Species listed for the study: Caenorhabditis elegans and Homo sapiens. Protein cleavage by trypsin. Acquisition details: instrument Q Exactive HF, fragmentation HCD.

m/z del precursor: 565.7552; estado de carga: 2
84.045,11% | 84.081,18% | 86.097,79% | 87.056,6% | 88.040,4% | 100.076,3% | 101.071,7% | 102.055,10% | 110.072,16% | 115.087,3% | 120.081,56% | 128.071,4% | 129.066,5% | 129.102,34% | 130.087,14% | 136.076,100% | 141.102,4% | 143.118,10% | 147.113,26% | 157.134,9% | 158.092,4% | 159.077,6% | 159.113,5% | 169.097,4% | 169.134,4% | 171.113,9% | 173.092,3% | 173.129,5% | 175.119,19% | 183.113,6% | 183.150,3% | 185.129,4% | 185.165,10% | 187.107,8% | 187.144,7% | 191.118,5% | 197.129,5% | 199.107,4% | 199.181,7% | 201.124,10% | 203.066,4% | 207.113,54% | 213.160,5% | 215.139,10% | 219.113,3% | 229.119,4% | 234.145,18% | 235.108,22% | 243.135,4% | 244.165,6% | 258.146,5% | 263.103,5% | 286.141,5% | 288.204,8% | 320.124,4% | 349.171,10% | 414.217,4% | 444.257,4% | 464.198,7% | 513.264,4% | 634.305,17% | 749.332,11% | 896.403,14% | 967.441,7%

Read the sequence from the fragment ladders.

The neutral mass calculated from the precursor m/z 565.7552 and charge 2+ is 1129.496 Da.

Starting from water plus a proton (19.018), the y series reads from the C-terminus:
y1 147.113: +128.095 = K
y2 234.145: +87.032 = S
y3 349.171: +115.026 = D
y4 464.198: +115.027 = D
y6 634.305: +170.107 = possibly A + V, or G + L/I
y7 749.332: +115.027 = D
y8 896.403: +147.071 = F
y9 967.441: +71.038 = A
From the last y ion to the whole peptide (MH+): 163.06 = Y

These steps get as far as YAFD[170.107]DDSK, leaving the gaps open.

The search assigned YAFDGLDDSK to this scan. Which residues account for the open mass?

170.107: GL, 170.106 by calculation
Peptide mass: 1129.493 Da (calculated).

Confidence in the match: secure
Matched peaks: 147.113: y1 +K | 234.145: y2 +S | 349.171: y3 +D | 464.198: y4 +D | 634.305: y6 +GL | 749.332: y7 +D | 896.403: y8 +F | 967.441: y9 +A | 235.108: b2 +YA | 129.102: y1-H2O | 130.087: y1-NH3 | 207.113: a2 | 143.118: int. GL-CO | 171.113: int. GL | 191.118: int. AF-CO | 201.124: int. LD-CO | 203.066: int. DS | 219.113: int. AF | 229.119: int. LD | 263.103: int. FD | 286.141: int. DGL | 320.124: int. FDG | 84.081: immonium K-NH3 | 86.097: immonium L/I | 88.040: immonium D | 120.081: immonium F | 136.076: immonium Y